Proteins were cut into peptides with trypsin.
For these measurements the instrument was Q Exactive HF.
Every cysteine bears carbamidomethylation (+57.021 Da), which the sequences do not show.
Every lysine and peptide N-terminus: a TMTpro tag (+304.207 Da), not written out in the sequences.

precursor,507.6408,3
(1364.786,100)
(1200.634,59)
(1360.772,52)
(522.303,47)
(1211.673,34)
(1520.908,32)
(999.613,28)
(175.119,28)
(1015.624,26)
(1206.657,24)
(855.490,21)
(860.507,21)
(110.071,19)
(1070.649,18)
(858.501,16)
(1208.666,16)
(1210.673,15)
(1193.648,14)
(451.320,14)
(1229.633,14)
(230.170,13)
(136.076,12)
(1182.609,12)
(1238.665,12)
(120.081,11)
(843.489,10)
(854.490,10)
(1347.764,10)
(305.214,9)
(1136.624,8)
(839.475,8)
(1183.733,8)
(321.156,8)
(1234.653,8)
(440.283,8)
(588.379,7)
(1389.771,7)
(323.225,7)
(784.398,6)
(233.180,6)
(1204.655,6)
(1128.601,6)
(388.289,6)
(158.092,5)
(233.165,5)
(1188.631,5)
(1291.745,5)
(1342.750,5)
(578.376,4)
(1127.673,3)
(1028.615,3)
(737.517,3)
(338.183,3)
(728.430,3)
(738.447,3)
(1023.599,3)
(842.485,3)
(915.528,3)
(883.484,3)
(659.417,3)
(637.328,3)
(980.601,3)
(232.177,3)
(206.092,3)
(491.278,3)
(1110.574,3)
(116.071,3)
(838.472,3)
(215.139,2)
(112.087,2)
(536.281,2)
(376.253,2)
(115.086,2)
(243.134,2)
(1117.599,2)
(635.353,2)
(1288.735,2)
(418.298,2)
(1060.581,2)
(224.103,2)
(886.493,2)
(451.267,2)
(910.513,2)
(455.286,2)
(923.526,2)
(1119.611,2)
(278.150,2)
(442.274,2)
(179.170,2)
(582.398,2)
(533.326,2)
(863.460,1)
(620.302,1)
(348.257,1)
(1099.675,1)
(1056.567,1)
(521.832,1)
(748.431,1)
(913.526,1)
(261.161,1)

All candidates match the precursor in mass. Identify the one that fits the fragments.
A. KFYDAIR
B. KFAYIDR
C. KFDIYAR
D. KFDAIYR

Option D. Matches (b and y ions) = 4 for A, 4 for B, 6 for C and 10 for D.

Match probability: 99%
Identified fragments: 522.303 y4, 1520.908 prec, 999.613 b3, 175.119 y1, 1070.649 b4, 136.076 immonium Y, 120.081 immonium F, 305.214 cleaved tag, 1183.733 b5, 321.156 y2-NH3, 784.398 y6, 158.092 y1-NH3, 737.517 b1, 338.183 y2, 637.328 y5, 112.087 immonium R-NH3, 451.267 y3, 620.302 y5-NH3